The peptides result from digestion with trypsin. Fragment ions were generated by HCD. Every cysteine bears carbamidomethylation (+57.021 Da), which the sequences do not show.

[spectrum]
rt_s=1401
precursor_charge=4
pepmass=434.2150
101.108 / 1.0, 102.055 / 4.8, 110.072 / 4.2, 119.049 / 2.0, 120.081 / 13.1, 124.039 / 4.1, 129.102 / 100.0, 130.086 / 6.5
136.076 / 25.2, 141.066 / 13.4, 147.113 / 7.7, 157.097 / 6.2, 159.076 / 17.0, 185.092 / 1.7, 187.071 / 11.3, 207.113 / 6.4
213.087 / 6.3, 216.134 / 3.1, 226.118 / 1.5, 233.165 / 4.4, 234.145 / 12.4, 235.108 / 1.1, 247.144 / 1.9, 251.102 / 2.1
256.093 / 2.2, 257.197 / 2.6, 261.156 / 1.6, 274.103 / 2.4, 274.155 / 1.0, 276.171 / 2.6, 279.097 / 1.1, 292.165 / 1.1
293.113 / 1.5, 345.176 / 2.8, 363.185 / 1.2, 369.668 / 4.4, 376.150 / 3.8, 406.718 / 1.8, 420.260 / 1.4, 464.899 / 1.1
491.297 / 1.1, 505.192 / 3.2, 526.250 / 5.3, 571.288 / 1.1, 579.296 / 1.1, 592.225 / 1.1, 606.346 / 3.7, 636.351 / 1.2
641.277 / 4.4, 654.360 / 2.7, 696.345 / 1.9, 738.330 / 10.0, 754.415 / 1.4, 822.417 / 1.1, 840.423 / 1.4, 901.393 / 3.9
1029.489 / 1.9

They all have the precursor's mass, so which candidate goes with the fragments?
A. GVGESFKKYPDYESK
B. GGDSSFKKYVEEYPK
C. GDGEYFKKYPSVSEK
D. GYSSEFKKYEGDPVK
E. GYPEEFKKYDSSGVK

A, sequence GVGESFKKYPDYESK. Matched b and y fragment ions: 12 for A, 1 for B, 2 for C, 1 for D and 1 for E.

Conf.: 0.99
Peak labels:
101.108 → K immonium
102.055 → E immonium
120.081 → F immonium
129.102 → a2
130.086 → y1-NH3
136.076 → Y immonium
147.113 → y1
157.097 → b2
159.076 → GE-CO internal
185.092 → PD-CO internal
187.071 → GE internal
207.113 → SF-CO internal
213.087 → PD internal
216.134 → y2-H2O
234.145 → y2
235.108 → SF internal
251.102 → DY-CO internal
256.093 → GES-H2O internal
257.197 → KK internal
274.103 → GES internal
276.171 → FK internal
279.097 → DY internal
292.165 → KY internal
293.113 → YE internal
345.176 → y3-H2O
363.185 → y3
369.668 → y6^2+
376.150 → YPD internal
420.260 → KKY internal
491.297 → SFKK internal
505.192 → PDYE internal
526.250 → y4
579.296 → y9^2+
592.225 → PDYES internal
641.277 → y5
696.345 → y11^2+
738.330 → y6
901.393 → y7
1029.489 → y8